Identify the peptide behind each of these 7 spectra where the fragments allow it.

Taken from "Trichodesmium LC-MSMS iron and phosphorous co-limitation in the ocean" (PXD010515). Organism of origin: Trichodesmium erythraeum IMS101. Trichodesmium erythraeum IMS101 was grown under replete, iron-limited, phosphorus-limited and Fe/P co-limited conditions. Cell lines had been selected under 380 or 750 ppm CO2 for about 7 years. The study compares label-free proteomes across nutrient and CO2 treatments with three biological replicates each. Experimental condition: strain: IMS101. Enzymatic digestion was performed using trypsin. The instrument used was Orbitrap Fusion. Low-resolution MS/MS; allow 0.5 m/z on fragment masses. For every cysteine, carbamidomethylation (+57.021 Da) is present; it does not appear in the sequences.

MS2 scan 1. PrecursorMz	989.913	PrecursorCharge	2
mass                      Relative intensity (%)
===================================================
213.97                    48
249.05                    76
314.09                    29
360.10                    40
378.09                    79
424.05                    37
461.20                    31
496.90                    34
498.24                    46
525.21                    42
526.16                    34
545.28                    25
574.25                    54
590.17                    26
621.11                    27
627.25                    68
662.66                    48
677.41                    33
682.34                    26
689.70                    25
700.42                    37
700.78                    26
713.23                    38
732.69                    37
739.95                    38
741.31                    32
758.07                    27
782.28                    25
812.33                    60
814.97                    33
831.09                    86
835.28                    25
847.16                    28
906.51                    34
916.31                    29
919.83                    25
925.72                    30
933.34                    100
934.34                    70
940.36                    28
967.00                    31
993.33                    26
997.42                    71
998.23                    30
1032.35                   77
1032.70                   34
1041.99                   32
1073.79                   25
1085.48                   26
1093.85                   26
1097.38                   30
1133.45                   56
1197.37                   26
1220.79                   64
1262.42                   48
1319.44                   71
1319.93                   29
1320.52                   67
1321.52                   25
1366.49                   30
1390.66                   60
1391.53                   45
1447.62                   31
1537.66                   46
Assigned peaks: 249.05 b2 | 360.10 b3-H2O | 378.09 b3 | 525.21 b4 | 782.28 b7 | 812.33 y6 | 940.36 y7 | 997.42 y8 | 998.23 y8 isotope | 1197.37 y10
Sequences that fit: {"TM(ox)EFAGETVGQMTM(ox)EER": 0.65, "TM(ox)EFAGETVGQM(ox)TMEER": 0.25}

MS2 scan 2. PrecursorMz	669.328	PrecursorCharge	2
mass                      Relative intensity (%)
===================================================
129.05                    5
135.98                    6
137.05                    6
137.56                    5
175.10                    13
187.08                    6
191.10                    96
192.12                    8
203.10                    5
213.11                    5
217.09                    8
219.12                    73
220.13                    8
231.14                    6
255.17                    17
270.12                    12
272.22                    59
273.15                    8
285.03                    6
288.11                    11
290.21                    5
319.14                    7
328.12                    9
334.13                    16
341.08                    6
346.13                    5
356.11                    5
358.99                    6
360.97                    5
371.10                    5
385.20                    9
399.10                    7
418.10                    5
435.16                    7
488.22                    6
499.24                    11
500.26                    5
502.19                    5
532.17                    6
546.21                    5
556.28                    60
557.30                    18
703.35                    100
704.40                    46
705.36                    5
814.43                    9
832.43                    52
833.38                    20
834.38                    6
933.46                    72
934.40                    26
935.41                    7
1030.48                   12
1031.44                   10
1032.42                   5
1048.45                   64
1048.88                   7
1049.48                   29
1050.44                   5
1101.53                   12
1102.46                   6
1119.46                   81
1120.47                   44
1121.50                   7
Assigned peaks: 175.10 y1 | 191.10 a2 | 219.12 b2 | 255.17 y2-NH3 | 272.22 y2 | 290.21 b3 | 385.20 y3 | 488.22 b5-H2O | 499.24 y4 | 500.26 y4 isotope | 556.28 y5 | 557.30 y5 isotope | 703.35 y6 | 704.40 y6 isotope | 814.43 y7-H2O | 832.43 y7 | 833.38 y7 isotope | 933.46 y8 | 934.40 y8 isotope | 1030.48 y9-H2O | 1048.45 y9 | 1101.53 y10-H2O | 1119.46 y10 | 1120.47 y10 isotope
Sequences that fit: {"AFADTEFGNIPR": 0.99}

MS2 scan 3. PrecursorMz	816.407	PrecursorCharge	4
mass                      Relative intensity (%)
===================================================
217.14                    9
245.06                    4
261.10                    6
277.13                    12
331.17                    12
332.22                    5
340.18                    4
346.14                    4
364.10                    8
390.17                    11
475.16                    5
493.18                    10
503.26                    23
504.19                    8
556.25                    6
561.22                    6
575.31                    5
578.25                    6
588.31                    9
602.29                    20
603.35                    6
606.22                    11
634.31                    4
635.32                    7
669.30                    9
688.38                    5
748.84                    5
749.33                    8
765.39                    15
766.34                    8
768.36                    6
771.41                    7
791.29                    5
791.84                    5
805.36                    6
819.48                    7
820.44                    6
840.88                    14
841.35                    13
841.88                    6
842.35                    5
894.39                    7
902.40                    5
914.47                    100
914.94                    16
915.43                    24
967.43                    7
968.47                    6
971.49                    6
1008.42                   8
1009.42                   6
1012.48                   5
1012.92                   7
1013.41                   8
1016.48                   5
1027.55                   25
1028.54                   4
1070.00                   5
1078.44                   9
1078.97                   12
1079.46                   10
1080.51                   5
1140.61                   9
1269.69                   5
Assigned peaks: 331.17 y3 | 503.26 y5 | 504.19 y5 isotope | 602.29 y6 | 603.35 y6 isotope | 749.33 b12++ | 765.39 y7 | 766.34 y7 isotope | 791.84 y14++ | 805.36 b13++ | 840.88 b14++ | 894.39 y8 | 914.47 b15++ | 1008.42 y9 | 1009.42 y9 isotope | 1078.97 b18++ | 1079.46 b9-H2O
Sequences that fit: {"VLEIEEEVRHDM(ox)IAFLTNVNEYVGDVGR": 0.90}

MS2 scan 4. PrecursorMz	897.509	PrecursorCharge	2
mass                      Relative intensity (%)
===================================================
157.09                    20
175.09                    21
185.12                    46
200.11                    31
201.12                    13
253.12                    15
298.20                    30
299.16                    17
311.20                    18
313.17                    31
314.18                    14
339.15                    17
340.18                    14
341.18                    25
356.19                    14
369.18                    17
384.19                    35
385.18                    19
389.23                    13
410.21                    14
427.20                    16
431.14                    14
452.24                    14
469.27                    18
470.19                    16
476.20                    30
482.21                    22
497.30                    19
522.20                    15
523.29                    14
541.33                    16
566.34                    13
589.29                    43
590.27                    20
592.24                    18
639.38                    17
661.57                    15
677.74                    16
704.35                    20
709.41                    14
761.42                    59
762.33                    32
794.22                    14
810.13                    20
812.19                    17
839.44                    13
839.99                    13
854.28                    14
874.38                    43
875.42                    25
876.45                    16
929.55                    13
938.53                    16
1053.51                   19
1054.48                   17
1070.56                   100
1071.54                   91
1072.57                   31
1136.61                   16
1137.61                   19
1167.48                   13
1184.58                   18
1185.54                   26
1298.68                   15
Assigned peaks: 157.09 a2 | 185.12 b2 | 200.11 y2-H2O | 298.20 b3 | 341.18 a4 | 369.18 b4 | 389.23 y4 | 469.27 a5 | 476.20 y5 | 497.30 b5 | 589.29 y6 | 590.27 y6 isotope | 704.35 y7 | 761.42 y8 | 762.33 y8 isotope | 874.38 y9 | 875.42 y9 isotope | 1053.51 y11-NH3 | 1070.56 y11 | 1184.58 y12
Sequences that fit: {"IAIAQLNPVIGDISGNAK": 0.99}

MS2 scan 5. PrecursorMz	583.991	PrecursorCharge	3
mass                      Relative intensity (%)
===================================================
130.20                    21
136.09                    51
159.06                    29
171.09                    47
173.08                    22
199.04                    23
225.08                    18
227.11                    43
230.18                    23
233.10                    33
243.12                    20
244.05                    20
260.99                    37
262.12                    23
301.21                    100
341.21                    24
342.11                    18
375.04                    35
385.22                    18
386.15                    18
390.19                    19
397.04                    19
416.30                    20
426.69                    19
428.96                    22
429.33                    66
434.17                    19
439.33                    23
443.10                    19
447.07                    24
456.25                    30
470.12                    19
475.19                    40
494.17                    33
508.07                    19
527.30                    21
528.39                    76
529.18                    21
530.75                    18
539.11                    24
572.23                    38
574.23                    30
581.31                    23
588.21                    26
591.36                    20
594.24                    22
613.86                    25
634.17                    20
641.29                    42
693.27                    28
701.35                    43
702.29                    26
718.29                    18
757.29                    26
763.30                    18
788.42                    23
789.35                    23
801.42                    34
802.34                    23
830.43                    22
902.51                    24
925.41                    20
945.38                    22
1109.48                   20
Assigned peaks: 136.09 Y immonium | 233.10 a2 | 243.12 b2-H2O | 260.99 b2 | 301.21 y3 | 429.33 y4 | 528.39 y5 | 588.21 b5 | 641.29 y6 | 701.35 b6 | 788.42 y7 | 830.43 b7-H2O | 902.51 y8 | 1109.48 b9
Sequences that fit: {"YPTPELFNFIVKPGK": 0.99}

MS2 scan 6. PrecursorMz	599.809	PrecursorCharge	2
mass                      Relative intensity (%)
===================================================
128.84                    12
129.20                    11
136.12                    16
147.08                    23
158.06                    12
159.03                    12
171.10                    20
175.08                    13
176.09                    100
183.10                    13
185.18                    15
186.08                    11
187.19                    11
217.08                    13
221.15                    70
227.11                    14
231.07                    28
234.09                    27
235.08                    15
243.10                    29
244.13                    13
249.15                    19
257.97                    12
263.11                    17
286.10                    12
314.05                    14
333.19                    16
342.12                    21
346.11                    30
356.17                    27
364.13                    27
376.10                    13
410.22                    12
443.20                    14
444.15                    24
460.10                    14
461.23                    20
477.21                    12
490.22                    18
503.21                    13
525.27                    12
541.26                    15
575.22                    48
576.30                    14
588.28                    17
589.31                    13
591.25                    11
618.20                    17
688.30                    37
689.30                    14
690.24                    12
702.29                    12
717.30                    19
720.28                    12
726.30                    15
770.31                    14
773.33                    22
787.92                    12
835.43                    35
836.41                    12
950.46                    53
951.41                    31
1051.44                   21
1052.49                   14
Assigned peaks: 147.08 y1 | 217.08 y2-NH3 | 221.15 a2 | 231.07 b2-H2O | 234.09 y2 | 249.15 b2 | 333.19 y3 | 346.11 b3-H2O | 364.13 b3 | 443.20 y4-H2O | 461.23 y4 | 575.22 y5 | 576.30 y5 isotope | 688.30 y6 | 689.30 y6 isotope | 720.28 b6-H2O | 835.43 y7 | 836.41 y7 isotope | 950.46 y8 | 951.41 y8 isotope | 1051.44 y9
Sequences that fit: {"FTDFLNQVSK": 0.99}

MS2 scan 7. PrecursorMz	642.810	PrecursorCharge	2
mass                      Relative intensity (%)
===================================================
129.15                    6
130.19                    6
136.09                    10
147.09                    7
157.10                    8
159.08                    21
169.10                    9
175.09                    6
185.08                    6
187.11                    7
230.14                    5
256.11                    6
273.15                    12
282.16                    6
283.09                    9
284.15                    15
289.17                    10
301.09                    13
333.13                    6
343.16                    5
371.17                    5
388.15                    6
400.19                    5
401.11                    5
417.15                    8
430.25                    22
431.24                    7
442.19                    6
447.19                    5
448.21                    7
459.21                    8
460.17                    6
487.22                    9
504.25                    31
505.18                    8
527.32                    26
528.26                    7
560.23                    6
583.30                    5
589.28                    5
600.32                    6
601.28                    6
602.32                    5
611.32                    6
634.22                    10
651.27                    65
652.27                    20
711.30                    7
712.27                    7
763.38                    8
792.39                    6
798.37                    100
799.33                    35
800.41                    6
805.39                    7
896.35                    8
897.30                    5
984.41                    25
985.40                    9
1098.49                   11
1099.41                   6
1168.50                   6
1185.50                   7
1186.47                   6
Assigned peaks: 157.10 y1-H2O | 169.10 b2-H2O | 175.09 y1 | 187.11 b2 | 273.15 a3 | 283.09 b3-H2O | 284.15 b3-NH3 | 289.17 y3 | 301.09 b3 | 400.19 y4-NH3 | 417.15 y4 | 459.21 a4 | 487.22 b4 | 504.25 y5 | 505.18 y5 isotope | 651.27 y6 | 652.27 y6 isotope | 763.38 b6-H2O | 798.37 y7 | 799.33 y7 isotope | 984.41 y8 | 985.40 y8 isotope | 1098.49 y9 | 1099.41 y9 isotope | 1168.50 y10-NH3 | 1185.50 y10 | 1186.47 y10 isotope
Sequences that fit: {"VSNWFFSQGGR": 0.99}